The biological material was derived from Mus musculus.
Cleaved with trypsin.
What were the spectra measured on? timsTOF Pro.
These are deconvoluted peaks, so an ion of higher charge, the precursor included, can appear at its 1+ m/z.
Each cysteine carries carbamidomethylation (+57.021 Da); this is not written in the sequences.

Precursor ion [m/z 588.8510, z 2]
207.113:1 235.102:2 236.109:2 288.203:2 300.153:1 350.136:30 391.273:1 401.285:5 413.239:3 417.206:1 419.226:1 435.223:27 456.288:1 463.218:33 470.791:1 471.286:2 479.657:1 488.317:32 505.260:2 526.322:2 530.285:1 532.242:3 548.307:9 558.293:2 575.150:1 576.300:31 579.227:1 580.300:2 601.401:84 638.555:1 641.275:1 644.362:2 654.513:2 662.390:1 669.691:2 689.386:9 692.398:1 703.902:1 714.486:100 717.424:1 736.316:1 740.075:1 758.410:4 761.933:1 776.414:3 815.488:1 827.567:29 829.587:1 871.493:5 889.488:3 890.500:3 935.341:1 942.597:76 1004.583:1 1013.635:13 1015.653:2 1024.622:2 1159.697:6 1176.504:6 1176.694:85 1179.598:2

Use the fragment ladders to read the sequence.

Taking the precursor at m/z 588.8510 with its charge of 2+, we get a neutral mass of 1175.687 Da.

y ions, from the C-terminus, starting at water plus a proton (19.018):
y2 288.203: +269.185 = a gap that fits L/I + R (order open)
y3 401.285: +113.082 = L/I
y4 488.317: +87.032 = S
y5 601.401: +113.084 = L/I
y6 714.486: +113.085 = L/I
y7 827.567: +113.081 = L/I
y8 942.597: +115.030 = D
y9 1013.635: +71.038 = A
Whole peptide (MH+) minus the last y ion: 163.06 = Y

The b series goes from the N-terminus, and its starting value is a proton (1.007):
b? 350.136: +349.129 = a gap that fits W + Y (order open)
b? 463.218: +113.082 = L/I
b? 576.300: +113.082 = L/I
b? 689.386: +113.086 = L/I
b? 776.414: +87.028 = S
What is left from the last b ion to MH+ less water: 382.27 = residues left unassigned

That gives YADLLLSL{269.185}; these steps do not settle the rest. Each L may be isoleucine.

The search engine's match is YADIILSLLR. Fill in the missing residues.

LR weighs 269.185, for the gap of 269.185.
The peptide's calculated mass is 1175.691 Da.

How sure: 99%
Assigned peaks:
288.20	y2
401.29	y3
488.32	y4
601.40	y5
714.49	y6
827.57	y7
942.60	y8
1013.64	y9
350.14	b3
463.22	b4
576.30	b5
689.39	b6
776.41	b7
471.29	y4-NH3
558.29	b5-H2O
758.41	b7-H2O
871.49	b8-H2O
207.11	a2
435.22	a4
548.31	a5
1176.69	parent
300.15	internal ADI
413.24	internal ADII